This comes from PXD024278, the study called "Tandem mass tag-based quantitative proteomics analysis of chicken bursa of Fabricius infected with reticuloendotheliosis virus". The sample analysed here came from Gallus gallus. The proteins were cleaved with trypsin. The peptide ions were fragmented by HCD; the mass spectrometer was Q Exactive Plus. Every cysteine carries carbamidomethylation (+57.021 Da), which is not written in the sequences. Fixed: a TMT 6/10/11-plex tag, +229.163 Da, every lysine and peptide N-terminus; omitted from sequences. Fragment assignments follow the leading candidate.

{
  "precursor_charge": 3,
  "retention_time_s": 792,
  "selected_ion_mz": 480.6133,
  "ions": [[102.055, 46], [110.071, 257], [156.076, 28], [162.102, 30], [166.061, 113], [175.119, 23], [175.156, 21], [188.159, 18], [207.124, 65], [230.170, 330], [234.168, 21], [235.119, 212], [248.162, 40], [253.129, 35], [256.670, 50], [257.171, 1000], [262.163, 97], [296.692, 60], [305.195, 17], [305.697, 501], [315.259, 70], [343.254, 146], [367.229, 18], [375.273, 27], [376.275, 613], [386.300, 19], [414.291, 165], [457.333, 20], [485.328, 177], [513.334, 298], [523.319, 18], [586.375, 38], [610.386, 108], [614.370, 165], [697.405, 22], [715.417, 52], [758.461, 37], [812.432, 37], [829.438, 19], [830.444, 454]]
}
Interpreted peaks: 376.275: y1; 513.334: y2; 257.171: y2²⁺; 610.386: y3; 305.697: y3²⁺; 343.254: b1; 414.291: b2; 485.328: b3; 614.370: b4; 715.417: b5; 830.444: b6; 697.405: b5-H2O; 812.432: b6-H2O; 315.259: a1; 386.300: a2; 457.333: a3; 586.375: a4; 207.124: int. PH-CO; 235.119: int. PH; 102.055: Imm-E; 110.071: Imm-H; 230.170: intact tag
Peptide: LAAETDPHK
Reliability: 0.99
Modifications: only the fixed ones
Monoisotopic mass: 1438.8186 Da
Share of listed intensity explained: 88%
Cleavages seen: 8 of 8
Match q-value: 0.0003
Protein: Ubiquitin protein ligase E3 component n-recognin 4 (UBR4, A0A8V0ZKZ2)
Location: 1123-1131
Protein's organism: Gallus gallus
Observed mass: 1438.818 Da
Order taken from the database: none